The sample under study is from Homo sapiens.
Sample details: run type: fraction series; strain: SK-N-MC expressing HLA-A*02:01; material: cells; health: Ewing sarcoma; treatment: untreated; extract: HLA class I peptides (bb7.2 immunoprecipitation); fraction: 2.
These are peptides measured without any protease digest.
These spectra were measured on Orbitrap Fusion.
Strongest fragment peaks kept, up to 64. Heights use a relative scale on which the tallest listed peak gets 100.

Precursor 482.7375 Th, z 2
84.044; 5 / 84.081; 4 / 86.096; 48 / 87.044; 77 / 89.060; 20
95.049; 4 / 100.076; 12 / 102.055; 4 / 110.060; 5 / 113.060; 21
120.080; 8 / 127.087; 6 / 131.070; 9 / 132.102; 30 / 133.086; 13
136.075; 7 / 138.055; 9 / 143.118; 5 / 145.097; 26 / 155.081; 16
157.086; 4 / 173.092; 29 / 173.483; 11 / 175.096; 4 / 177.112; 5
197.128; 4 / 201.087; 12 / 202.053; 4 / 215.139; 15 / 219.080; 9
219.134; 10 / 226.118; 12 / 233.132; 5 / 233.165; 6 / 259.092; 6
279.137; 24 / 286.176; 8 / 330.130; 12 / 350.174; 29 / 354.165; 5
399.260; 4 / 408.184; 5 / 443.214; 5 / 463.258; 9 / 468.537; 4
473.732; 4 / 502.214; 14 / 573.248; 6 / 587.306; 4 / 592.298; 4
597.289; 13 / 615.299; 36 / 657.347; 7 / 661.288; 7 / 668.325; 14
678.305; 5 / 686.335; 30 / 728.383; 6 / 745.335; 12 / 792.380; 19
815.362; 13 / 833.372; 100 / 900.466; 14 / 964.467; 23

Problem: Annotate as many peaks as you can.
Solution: 132.102: y1, 279.137: y2, 350.174: y3, 463.258: y4, 592.298: y5, 792.380: y7, 173.092: b2, 502.214: b5, 615.299: b6, 686.335: b7, 833.372: b8, 215.139: y2-CH4SO, 286.176: y3-CH4SO, 399.260: y4-CH4SO, 657.347: y6-CH4SO, 728.383: y7-CH4SO, 155.081: b2-H2O, 226.118: b3-H2O, 597.289: b6-H2O, 668.325: b7-H2O, 815.362: b8-H2O, 145.097: a2, 587.306: a6, 473.732: p-H2O++, 964.467: p, 201.087: internal-AE, 219.080: internal-AM(ox), 259.092: internal-EE, 330.130: internal-AEE, 443.214: internal-AEEI, 84.044: imm E-H2O, 86.096: imm L/I, 102.055: imm E

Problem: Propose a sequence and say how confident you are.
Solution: ATAEEIAM(ox)L [99%]

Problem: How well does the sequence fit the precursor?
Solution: Compared with the calculated m/z (482.7364), the error amounts to +2.2 ppm.

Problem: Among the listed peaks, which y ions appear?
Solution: y1, y2, y3, y4, y5 and y7.